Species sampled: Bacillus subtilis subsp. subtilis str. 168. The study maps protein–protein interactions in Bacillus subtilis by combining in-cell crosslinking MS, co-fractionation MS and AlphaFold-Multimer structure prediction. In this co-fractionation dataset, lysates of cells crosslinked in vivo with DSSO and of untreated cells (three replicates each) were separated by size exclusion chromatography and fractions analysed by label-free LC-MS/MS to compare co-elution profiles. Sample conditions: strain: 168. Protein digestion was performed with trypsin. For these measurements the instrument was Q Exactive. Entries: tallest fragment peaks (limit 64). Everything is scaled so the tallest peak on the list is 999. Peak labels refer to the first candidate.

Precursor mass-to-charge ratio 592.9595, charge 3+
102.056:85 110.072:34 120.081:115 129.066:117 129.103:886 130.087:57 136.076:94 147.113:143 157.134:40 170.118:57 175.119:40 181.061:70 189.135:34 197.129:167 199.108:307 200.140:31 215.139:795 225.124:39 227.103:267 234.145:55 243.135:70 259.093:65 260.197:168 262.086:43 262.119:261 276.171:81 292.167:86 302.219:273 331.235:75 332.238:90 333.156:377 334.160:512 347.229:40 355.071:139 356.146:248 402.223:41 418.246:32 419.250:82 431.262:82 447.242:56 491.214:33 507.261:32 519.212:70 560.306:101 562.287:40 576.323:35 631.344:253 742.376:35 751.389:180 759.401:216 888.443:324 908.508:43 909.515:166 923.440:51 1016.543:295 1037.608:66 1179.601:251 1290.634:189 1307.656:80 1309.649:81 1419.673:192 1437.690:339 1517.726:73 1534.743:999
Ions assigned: 189.135 y1 | 302.219 y2 | 431.262 y3 | 560.306 y4 | 631.344 y5 | 759.401 y6 | 888.443 y7 | 1016.543 y8 | 1179.601 y9 | 1437.690 y11 | 1534.743 y12 | 243.135 b2 | 742.376 y6-NH3 | 1290.634 y10-H2O | 1419.673 y11-H2O | 1517.726 y12-NH3 | 225.124 b2-H2O | 102.056 a1 | 215.139 a2 | 199.108 internal-PE-CO | 227.103 internal-PE | 259.093 internal-EE | 292.167 internal-YK | 356.146 internal-PEE | 519.212 internal-PEEY | 136.076 Imm-Y
Ranked matches: {"EIPEEYKEQAEELR(+14.02)": "65%", "EIPEEYKEQAEE(+14.02)LR": "20%"}
Taxon: Bacillus subtilis